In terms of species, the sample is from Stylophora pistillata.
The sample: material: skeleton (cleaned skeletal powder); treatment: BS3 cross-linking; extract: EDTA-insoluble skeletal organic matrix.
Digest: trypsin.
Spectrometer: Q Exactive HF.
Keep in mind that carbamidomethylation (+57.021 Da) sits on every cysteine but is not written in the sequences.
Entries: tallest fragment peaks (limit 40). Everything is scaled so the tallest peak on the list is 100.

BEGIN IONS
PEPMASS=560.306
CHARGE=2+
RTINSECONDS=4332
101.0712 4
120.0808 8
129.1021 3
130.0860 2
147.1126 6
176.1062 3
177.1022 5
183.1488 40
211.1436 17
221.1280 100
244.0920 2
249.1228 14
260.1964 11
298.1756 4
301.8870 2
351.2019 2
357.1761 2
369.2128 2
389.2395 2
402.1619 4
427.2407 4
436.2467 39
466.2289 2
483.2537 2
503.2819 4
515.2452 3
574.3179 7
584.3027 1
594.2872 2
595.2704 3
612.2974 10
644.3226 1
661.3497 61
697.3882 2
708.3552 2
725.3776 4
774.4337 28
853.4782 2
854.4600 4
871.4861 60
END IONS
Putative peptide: TFPLSANELK
Match probability: 99%
PTMs: none; Theoretical neutral mass: 1118.5972 Da; Intensity explained: 93%; Cleavages seen: 8 of 9; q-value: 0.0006; Protein's organism: Stylophora pistillata; Measured neutral mass: 1118.597 Da; Stretches of unproven order: T1-F2
Assigned peaks: 147.1126: y1, 260.1964: y2, 389.2395: y3, 503.2819: y4, 574.3179: y5, 661.3497: y6, 774.4337: y7, 871.4861: y8, 436.2467: y8^2+, 249.1228: b2, 129.1021: y1-H2O, 130.0860: y1-NH3, 644.3226: y6-NH3, 853.4782: y8-H2O, 854.4600: y8-NH3, 427.2407: y8-H2O^2+, 221.1280: a2, 183.1488: PL-CO internal, 211.1436: PL internal, 244.0920: NE internal, 298.1756: PLS internal, 357.1761: NEL internal, 369.2128: PLSA internal, 402.1619: SANE internal, 483.2537: PLSAN internal, 612.2974: PLSANE internal, 120.0808: imm F